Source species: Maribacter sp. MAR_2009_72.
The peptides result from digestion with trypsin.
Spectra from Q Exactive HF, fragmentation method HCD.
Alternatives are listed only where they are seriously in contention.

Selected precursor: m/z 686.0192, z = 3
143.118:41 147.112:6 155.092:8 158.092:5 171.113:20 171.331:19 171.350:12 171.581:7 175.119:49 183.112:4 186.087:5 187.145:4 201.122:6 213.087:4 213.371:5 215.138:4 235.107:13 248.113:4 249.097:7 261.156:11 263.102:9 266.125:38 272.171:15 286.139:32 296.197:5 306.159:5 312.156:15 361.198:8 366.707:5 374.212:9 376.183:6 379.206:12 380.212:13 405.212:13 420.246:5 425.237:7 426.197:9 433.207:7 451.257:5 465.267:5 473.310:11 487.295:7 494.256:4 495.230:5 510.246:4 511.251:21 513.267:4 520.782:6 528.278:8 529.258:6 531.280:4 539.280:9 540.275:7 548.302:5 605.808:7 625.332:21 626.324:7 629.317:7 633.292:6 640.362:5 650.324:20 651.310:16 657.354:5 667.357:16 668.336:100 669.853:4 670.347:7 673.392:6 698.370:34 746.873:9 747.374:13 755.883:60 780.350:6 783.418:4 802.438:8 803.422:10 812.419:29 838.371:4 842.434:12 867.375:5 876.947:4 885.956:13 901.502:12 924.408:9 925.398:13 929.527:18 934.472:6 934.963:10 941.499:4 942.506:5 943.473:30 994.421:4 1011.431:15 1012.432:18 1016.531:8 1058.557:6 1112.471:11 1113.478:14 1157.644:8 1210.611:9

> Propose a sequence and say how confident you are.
{"AVDFLN(deam)GKGHDVEARPTTK": "confident"}

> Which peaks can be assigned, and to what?
ion	m/z
y14^2	755.883
a2	143.118
y13^2	698.370
b3	286.139
y17^2	943.473
y15^2	812.419
b2	171.113
y16^2	885.956
y14-NH3^2	747.374
a4	405.212
y8	901.502
y15-H2O^2	803.422
y17-NH3^2	934.963
y11	1210.611
y14-H2O^2	746.873
y7	802.438
y9	1016.531
b5-H2O	528.278
b4	433.207
y17^3	629.317
y11^2	605.808
y6	673.392
internal DFL	376.183
y17-H2O^2	934.472
y1	147.112
y8^2	451.257
y12^2	669.853
y16-H2O^2	876.947